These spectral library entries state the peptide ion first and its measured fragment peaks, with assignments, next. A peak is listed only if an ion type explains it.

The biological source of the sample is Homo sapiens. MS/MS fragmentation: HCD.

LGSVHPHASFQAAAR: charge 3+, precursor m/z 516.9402
(110.071,34) "immonium H"
(120.081,37) "immonium F"
(143.118,11) "a2"
(171.113,22) "b2"
(175.119,14) "y1"
(235.119,44) "internal-HP"
(237.134,6) "internal-VH"
(240.133,9) "b3-H2O"
(246.156,5) "y2"
(258.145,11) "b3"
(306.156,13) "internal-PHA"
(317.193,16) "y3"
(324.166,15) "internal-SVH"
(364.696,13) "b7++"
(381.188,34) "internal-GSVH"
(388.230,46) "y4"
(400.214,12) "b8++"
(434.725,24) "b9-H2O++"
(443.729,15) "b9++"
(466.277,9) "a5"
(479.245,8) "y14+++"
(479.746,17) "y9++"
(494.272,18) "b5"
(499.260,13) "y5-NH3"
(510.935,7) "precursor-H2O+++"
(511.268,9) "precursor-NH3+++"
(519.266,6) "y10-H2O++"
(528.272,42) "y10++"
(587.796,31) "y11-H2O++"
(596.804,14) "y11++"
(646.337,5) "y12++"
(663.357,27) "y6"
(689.852,21) "y13++"
(709.356,15) "y14-H2O++"
(709.856,19) "y14-NH3++"
(718.362,100) "y14++"
(728.385,10) "b7"
(750.388,35) "y7"
(821.425,40) "y8"
(868.441,11) "b9-H2O"
(886.452,10) "b9"
(958.485,21) "y9"
(1055.537,97) "y10"
Estimated probability: 99%

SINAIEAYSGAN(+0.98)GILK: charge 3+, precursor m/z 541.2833
(129.102,7) "y1-H2O"
(136.075,69) "immonium Y"
(145.061,6) "internal-SG"
(147.112,8) "y1"
(157.133,5) "internal-AI-CO"
(158.092,9) "internal-NA-CO"
(173.128,100) "a2"
(185.127,4) "internal-AI"
(186.087,14) "internal-NA"
(201.123,15) "b2"
(215.139,9) "internal-IE-CO"
(228.134,4) "internal-IN"
(243.134,6) "internal-IE"
(260.196,10) "y2"
(299.171,18) "internal-INA"
(314.171,4) "internal-AIE"
(315.166,10) "b3"
(380.714,4) "y8++"
(386.202,17) "b4"
(428.212,8) "internal-NAIE"
(430.302,12) "y4"
(481.275,4) "b5-H2O"
(488.757,5) "y10-H2O++"
(545.328,28) "y5"
(610.315,6) "b6-H2O"
(616.365,15) "y6"
(628.330,8) "b6"
(654.346,4) "y13++"
(671.375,4) "a7"
(673.386,50) "y7"
(681.358,7) "b7-H2O"
(699.365,8) "b7"
(742.410,7) "y8-H2O"
(760.419,53) "y8"
(905.474,10) "y9-H2O"
(923.481,13) "y9"
(976.511,10) "y10-H2O"
(994.521,12) "y10"
(1105.552,11) "y11-H2O"
(1123.561,12) "y11"
(1236.650,4) "y12"
Estimated probability: 99%

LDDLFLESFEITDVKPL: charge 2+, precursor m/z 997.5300
(120.081,26) "immonium F"
(201.124,13) "a2"
(226.155,10) "internal-KP"
(228.171,4) "internal-VK"
(229.120,21) "b2"
(229.155,100) "y2"
(233.165,15) "internal-LF-CO"
(243.134,4) "internal-LE"
(261.161,15) "internal-LF"
(277.118,4) "internal-FE"
(316.153,12) "a3"
(326.136,3) "b3-H2O"
(339.238,6) "y3-H2O"
(344.146,68) "b3"
(357.251,45) "y3"
(374.247,3) "internal-LFL"
(376.187,13) "internal-DLF"
(429.237,17) "a4"
(456.319,7) "y4"
(457.230,4) "b4"
(491.213,16) "internal-DDLF"
(571.341,6) "y5"
(576.306,8) "a5"
(604.302,8) "b5"
(672.388,7) "y6"
(1148.621,7) "y10"
(1277.668,7) "y11"
(1390.741,8) "y12"
Estimated probability: 99%

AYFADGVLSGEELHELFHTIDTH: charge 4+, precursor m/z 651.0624
(110.072,27) "immonium H"
(120.081,84) "immonium F"
(136.076,94) "immonium Y"
(156.077,39) "y1"
(187.071,9) "internal-AD"
(191.118,25) "internal-FA-CO"
(207.113,100) "a2"
(219.113,15) "internal-FA"
(235.108,43) "b2"
(239.114,14) "y2-H2O"
(244.092,14) "internal-ADG"
(257.124,34) "y2"
(272.124,21) "internal-DGV"
(283.144,9) "internal-YF-CO"
(311.139,4) "internal-YF"
(334.139,11) "internal-FAD"
(343.161,9) "internal-ADGV"
(372.150,17) "y3"
(380.192,4) "internal-ELH"
(382.176,14) "b3"
(391.160,6) "internal-FADG"
(403.147,5) "internal-SGEE"
(467.224,5) "y4-H2O"
(485.235,7) "y4"
(568.272,5) "y5-H2O"
(586.283,16) "y5"
(625.300,12) "y10++"
(626.638,5) "y16+++"
(681.844,5) "y11++"
(723.341,13) "y6"
(746.361,6) "y12++"
(839.397,18) "y14++"
(870.411,10) "y7"
(873.906,9) "y15-H2O++"
(882.912,38) "y15++"
(930.447,9) "y16-H2O++"
(939.454,37) "y16++"
(983.495,9) "y8"
(1017.497,5) "y18++"
(1075.015,5) "y19++"
(1094.530,5) "y9-H2O"
(1112.539,10) "y9"
(1249.595,12) "y10"
Estimated probability: 99%